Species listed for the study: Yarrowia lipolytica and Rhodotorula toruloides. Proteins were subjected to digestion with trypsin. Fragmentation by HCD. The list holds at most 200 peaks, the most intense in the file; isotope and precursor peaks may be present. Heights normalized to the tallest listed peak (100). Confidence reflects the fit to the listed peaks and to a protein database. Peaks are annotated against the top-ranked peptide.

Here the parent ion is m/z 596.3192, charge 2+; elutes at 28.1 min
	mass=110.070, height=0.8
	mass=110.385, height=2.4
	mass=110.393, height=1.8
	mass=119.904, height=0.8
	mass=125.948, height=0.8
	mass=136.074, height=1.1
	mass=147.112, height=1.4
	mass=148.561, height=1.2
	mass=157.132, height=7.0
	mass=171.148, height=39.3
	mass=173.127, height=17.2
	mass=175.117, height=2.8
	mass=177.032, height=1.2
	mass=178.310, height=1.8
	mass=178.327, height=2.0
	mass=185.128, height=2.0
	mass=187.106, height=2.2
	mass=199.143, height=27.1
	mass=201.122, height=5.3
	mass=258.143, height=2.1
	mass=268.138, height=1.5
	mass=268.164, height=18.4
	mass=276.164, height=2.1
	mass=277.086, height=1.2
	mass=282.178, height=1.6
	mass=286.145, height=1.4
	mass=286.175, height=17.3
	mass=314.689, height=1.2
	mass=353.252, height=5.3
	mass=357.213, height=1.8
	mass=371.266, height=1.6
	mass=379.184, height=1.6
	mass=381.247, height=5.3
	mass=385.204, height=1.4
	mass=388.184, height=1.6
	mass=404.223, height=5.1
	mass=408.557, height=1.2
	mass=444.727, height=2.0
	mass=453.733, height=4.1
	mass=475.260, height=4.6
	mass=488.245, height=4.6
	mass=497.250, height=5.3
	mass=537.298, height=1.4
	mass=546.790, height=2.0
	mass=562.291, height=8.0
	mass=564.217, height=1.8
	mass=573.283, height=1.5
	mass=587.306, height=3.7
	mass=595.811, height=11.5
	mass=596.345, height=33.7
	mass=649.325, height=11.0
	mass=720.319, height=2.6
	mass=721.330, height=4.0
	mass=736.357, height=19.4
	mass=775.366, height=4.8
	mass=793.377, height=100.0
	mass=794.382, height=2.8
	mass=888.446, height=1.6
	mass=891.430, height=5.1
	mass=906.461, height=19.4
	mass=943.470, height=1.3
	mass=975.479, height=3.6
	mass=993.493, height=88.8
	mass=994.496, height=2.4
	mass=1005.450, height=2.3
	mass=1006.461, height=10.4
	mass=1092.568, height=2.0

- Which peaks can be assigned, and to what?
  {"175.117": "y1 +R", "276.164": "y2 +T", "404.223": "y4 +GA", "475.260": "y5 +A", "562.291": "y6 +S", "649.325": "y7 +S", "736.357": "y8 +S", "793.377": "y9 +G", "906.461": "y10 +I", "453.733": "y10²⁺", "993.493": "y11 +S", "497.250": "y11²⁺", "1092.568": "y12 +V", "199.143": "b2 +VV", "286.175": "b3 +S", "775.366": "y9-H2O", "388.184": "y9-H2O²⁺", "888.446": "y10-H2O", "444.727": "y10-H2O²⁺", "975.479": "y11-H2O", "488.245": "y11-H2O²⁺", "268.164": "b3-H2O", "381.247": "b4-H2O", "171.148": "a2", "587.306": "p-H2O²⁺", "173.127": "SI-CO internal", "187.106": "VS internal", "201.122": "SI internal", "258.143": "SIG internal", "357.213": "VSIG internal", "794.382": "y9+i", "994.496": "y11+i"}

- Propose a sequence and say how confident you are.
  * VVSIGSSSAGATR: 0.99

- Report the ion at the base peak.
  Ion y9 is the peak at m/z 793.377: the last 9 residues (GSSSAGATR), charge 1+.

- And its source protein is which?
  Uncharacterized protein (FGENESH: predicted gene_13.10, A0A0K3CL02, Rhodotorula toruloides), residues 602 to 614 (not unique: other genes encoding it, 1).